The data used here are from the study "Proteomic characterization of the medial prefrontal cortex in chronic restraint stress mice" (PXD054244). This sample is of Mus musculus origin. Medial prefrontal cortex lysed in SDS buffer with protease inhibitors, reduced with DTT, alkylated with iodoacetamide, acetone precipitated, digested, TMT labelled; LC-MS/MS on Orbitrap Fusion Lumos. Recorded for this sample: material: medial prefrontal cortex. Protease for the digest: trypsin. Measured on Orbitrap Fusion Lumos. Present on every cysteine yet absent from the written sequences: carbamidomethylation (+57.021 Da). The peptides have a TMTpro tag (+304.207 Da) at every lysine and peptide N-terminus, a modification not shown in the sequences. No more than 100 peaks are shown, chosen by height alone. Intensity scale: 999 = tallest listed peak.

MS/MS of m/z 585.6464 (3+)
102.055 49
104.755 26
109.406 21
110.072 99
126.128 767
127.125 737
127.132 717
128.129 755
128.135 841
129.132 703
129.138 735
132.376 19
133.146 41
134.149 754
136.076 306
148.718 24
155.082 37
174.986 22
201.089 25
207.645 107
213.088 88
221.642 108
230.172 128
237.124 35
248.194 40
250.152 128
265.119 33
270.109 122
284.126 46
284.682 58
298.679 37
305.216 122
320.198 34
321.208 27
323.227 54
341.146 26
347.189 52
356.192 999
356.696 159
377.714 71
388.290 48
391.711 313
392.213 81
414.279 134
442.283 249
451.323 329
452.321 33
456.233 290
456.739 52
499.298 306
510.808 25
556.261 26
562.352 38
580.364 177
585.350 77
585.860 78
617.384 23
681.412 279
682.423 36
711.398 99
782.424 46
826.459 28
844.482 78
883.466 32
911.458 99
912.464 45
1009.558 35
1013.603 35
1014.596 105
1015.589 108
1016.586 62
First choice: HGPDAEYTEK - very strong, 99%
Modifications: only the fixed ones | Elemental formula: C65[13C]14H121N15[15N]4O25 | Monoisotopic mass: 1753.9132 Da | Precursor error: +2.4 ppm | Intensity explained: 86% | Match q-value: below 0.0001 | Protein match: Ephrin type-B receptor 3 (Ephb3, P54754) | Position in protein: 582-591 | Species: Mus musculus | Observed mass: 1753.917 Da
Fragment ions: E immonium = 102.055, H immonium = 110.072, reporter ion = 126.128, reporter ion = 127.125, reporter ion = 127.132, reporter ion = 128.129, reporter ion = 128.135, reporter ion = 129.132, reporter ion = 129.138, reporter ion = 133.146, reporter ion = 134.149, Y immonium = 136.076, int(GP) = 155.082, int(AE) = 201.089, int(PD) = 213.088, b1++ = 221.642, int(YT-CO) = 237.124, b2++ = 250.152, int(YT) = 265.119, int(GPD) = 270.109, int(PDA) = 284.126, b3++ = 298.679, tag ion = 305.216, int(GPDA) = 341.146, b4-H2O++ = 347.189, b4++ = 356.192, b4++ isotope = 356.696, b5++ = 391.711, b5++ isotope = 392.213, a1+ = 414.279, y1+ = 451.323, b6++ = 456.233, b6++ isotope = 456.739, b2+ = 499.298, y2-H2O+ = 562.352, y2+ = 580.364, y3+ = 681.412, y4-H2O+ = 826.459, y4+ = 844.482, a6+ = 883.466, b6+ = 911.458, b6+ isotope = 912.464